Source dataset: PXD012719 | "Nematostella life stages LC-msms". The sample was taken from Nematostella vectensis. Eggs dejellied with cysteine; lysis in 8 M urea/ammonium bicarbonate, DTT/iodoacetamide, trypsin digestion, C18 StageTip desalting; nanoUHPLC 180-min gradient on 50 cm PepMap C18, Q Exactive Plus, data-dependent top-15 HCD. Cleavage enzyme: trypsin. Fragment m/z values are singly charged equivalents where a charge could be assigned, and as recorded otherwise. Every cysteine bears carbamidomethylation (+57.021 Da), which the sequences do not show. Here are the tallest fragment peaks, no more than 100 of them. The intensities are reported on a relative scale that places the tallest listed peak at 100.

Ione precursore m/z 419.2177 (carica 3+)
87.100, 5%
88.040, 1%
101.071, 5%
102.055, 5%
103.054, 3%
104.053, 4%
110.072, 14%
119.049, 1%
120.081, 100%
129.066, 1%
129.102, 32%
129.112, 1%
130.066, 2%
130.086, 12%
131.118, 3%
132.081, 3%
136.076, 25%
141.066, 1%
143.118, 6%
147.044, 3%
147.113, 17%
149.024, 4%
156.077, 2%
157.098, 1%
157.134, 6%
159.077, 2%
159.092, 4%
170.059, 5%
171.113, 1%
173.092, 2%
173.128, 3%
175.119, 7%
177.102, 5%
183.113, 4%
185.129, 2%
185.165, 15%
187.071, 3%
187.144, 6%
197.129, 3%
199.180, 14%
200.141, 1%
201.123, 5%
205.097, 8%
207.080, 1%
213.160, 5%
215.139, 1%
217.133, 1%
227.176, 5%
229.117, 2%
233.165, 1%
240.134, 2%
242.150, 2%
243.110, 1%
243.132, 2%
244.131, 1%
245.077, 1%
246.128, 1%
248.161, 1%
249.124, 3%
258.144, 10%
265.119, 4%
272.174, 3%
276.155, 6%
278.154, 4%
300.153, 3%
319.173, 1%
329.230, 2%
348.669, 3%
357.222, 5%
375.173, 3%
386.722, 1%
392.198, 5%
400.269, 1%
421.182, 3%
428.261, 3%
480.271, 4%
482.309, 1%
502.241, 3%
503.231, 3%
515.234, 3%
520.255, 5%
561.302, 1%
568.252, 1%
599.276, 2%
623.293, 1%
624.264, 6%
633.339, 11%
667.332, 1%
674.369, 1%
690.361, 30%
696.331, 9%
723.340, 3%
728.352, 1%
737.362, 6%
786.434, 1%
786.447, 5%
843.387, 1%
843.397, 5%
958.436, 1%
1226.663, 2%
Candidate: ILADFPHADEK
Confidence in the match: fairly high
Lower-ranked matches: none
Calculated monoisotopic mass: 1254.6245 Da; Share of listed intensity explained: 45%; Bonds covered: 7 of 10; Protein match: Exocyst complex subunit EXOC6/Sec15 C-terminal domain-containing protein (NEMVEDRAFT_v1g27328, A7S8C9); Residues: 135-145; Taxon: Nematostella vectensis
Peak labels: 120.081 immonium F | 129.102 y1-H2O | 147.113 y1 | 199.180 a2 | 110.072 immonium H | 130.086 y1-NH3 | 258.144 y2-H2O | 696.331 y6 | 276.155 y2 | 843.397 y7 | 102.055 immonium E | 227.176 b2 | 300.153 int LAD | 348.669 y6++ | 421.182 int PHAD | 515.234 y9++ | 599.276 y5 | 130.066 y2-NH3++ | 88.040 immonium D | 958.436 y8